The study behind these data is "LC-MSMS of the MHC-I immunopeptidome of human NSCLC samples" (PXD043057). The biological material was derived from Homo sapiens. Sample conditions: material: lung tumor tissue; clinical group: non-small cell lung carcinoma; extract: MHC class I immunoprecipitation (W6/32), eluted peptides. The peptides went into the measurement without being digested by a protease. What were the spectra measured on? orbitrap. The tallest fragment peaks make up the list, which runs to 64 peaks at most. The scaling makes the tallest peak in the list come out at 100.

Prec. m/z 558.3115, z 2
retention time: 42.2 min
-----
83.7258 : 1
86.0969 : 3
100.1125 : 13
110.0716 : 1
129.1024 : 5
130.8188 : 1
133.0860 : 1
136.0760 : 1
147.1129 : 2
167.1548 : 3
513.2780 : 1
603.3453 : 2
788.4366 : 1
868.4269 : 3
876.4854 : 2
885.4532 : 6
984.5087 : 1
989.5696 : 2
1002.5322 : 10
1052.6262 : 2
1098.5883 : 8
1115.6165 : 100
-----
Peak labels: 86.10: imm(L/I) | 513.28: b4 | 603.35: y5 | 868.43: b7-NH3 | 885.45: b7 | 984.51: b8 | 1115.62: prec
Likeliest peptide: RINETRDVL
How sure: 0.90
Modifications: none
Elemental formula: C46H82N16O16
Share of listed intensity explained: 69%
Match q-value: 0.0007